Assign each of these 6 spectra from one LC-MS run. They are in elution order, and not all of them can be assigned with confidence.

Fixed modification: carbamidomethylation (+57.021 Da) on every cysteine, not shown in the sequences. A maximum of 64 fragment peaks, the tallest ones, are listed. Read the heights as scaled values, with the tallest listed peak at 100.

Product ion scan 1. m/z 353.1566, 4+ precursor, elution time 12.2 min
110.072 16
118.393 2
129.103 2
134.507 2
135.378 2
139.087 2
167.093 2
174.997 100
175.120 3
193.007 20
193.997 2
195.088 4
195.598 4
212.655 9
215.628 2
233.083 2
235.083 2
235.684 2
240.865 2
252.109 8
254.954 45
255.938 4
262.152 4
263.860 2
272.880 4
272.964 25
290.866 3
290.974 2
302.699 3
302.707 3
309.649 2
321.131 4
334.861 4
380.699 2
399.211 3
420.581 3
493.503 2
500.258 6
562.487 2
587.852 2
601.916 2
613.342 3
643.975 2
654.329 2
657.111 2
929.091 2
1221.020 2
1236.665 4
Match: HNS[+79.9663]PSGHLTHSR [probable]
Mods: phosphorylation on S3; Monoisotopic mass: 1408.5997 Da; Bond coverage: 6 of 11; Neutral mass: 1408.597 Da
Fragment assignments: y1 at 175.120; y2 at 262.152; y3 at 399.211; y4 at 500.258; y5 at 613.342; b2 at 252.109; b2-17 at 235.083; b3-98 at 321.131; imm. H at 110.072

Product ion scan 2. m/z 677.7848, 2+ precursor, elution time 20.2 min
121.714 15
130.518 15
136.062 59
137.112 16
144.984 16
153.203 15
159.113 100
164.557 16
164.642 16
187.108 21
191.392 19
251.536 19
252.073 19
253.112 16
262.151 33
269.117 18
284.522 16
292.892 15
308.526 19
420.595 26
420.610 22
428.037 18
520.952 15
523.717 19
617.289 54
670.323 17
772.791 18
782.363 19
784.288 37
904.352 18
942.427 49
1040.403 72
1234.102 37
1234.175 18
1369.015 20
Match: SVQGAQS[+79.9663]PEESR [probable]
Mods: phosphorylation on S7; Monoisotopic mass: 1353.5562 Da; Bond coverage: 5 of 11; Neutral mass: 1353.555 Da
Fragment assignments: y2 at 262.151; y5 at 617.289; y6 at 784.288; y9 at 1040.403; b2 at 187.108; y9-98 at 942.427; a2 at 159.113

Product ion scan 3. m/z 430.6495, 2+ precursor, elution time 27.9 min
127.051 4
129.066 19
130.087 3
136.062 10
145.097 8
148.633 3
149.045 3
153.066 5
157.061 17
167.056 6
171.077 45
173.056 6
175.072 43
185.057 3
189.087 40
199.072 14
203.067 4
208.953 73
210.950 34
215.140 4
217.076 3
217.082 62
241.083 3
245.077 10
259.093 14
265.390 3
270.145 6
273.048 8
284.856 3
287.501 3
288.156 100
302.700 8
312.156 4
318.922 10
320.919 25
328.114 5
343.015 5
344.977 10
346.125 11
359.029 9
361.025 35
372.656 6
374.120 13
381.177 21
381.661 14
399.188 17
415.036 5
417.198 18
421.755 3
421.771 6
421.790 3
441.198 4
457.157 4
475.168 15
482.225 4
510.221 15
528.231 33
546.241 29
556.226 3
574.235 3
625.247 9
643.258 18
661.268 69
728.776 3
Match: TDEEIS[+79.9663]S [favoured]; alternatively TDEEISS[+79.9663] [outside chance]
Neutral mass: 859.284 Da
Fragment assignments for the leading candidate: y2 at 273.048; b2 at 217.082; b3 at 346.125; b4 at 475.168; y2-98 at 175.072; y3-98 at 288.156; y4-98 at 417.198; y5-98 at 546.241; y6-98 at 661.268; b2-18 at 199.072; b3-18 at 328.114; b4-18 at 457.157; a2 at 189.087; parent-98(2+) at 381.661; int EE-18 at 241.083; int DE at 245.077; int EE at 259.093; int DEE at 374.120

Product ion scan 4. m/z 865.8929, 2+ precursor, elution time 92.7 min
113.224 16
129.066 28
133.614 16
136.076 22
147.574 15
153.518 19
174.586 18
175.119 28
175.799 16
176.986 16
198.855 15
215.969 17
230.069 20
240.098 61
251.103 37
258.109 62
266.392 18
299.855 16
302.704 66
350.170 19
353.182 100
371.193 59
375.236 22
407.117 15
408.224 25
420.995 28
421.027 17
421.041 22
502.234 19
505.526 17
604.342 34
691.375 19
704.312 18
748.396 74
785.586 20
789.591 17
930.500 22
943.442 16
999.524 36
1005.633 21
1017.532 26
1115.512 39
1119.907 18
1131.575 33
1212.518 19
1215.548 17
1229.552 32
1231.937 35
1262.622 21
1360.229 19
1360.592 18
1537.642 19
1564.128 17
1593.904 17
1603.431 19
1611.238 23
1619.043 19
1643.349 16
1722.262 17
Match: EQLMNSS[+79.9663]LGSGTASLR [probable]
Mods: phosphorylation on S7; Monoisotopic mass: 1729.7706 Da; Bond coverage: 9 of 15; Neutral mass: 1729.771 Da
Fragment assignments: y1 at 175.119; y3 at 375.236; y6 at 604.342; y7 at 691.375; y8 at 748.396; y11 at 1115.512; y12 at 1229.552; y13 at 1360.592; b2 at 258.109; b3 at 371.193; b4 at 502.234; y10-98 at 930.500; y11-98 at 1017.532; y12-98 at 1131.575; y12-17 at 1212.518; y13-98 at 1262.622; b2-18 at 240.098; b3-18 at 353.182

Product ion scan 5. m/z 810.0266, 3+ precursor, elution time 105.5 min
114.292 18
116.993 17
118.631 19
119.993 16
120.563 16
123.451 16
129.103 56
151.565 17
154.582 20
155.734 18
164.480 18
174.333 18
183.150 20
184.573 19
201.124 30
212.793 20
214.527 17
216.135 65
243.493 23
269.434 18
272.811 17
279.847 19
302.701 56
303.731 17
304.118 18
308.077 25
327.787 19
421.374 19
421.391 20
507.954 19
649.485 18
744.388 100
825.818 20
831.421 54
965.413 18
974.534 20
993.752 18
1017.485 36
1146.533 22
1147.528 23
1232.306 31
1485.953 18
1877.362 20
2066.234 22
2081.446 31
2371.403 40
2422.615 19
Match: SKT[+79.9663]PPSNLS[+79.9663]PIEDASPTEELR [uncertain]; alternatively SKTPPS[+79.9663]NLS[+79.9663]PIEDASPTEELR [outside chance]
Neutral mass: 2427.058 Da
Fragment assignments for the leading candidate: y6 at 744.388; y7 at 831.421; y9 at 1017.485; y10 at 1146.533; b2 at 216.135; y10+i at 1147.528

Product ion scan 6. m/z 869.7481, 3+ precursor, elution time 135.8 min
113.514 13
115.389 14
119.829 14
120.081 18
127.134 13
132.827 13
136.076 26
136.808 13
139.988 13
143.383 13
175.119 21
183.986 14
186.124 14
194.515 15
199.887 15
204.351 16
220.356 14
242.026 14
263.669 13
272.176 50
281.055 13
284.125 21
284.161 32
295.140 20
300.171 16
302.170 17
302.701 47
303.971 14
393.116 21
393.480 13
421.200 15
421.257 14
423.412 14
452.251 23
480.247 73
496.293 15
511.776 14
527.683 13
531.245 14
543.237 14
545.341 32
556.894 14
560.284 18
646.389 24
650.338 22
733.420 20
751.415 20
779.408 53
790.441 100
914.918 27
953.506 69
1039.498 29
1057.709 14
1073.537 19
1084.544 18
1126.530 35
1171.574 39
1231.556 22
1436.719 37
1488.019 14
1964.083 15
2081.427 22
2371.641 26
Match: WLPEGPVPQS[+79.9663]PPASMYGSTGSLLR [probable]
Mods: phosphorylation on S10; Monoisotopic mass: 2606.2240 Da; Bond coverage: 11 of 23; Neutral mass: 2606.222 Da
Fragment assignments: y1 at 175.119; y5 at 545.341; y6 at 646.389; y7 at 733.420; y8 at 790.441; y9 at 953.506; y10 at 1084.544; y11 at 1171.574; y14 at 1436.719; y17(2+) at 914.918; b2 at 300.171; b7 at 779.408; b10-98 at 1073.537; a2 at 272.176; a7 at 751.415; int PEG at 284.125; int PQS[+79.9663] at 393.116; int PEGPV at 480.247; imm. Y at 136.076

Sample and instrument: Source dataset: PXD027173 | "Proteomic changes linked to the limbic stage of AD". Species of origin: Homo sapiens. Experimental condition: material: brain tissue, CA1 field of hippocampus; clinical group: Alzheimer's disease (Braak stage III-IV); extract: Fe(III)-IMAC phosphopeptide enrichment. Digest: trypsin. Tandem mass spectra were obtained on Q Exactive HF by means of HCD fragmentation.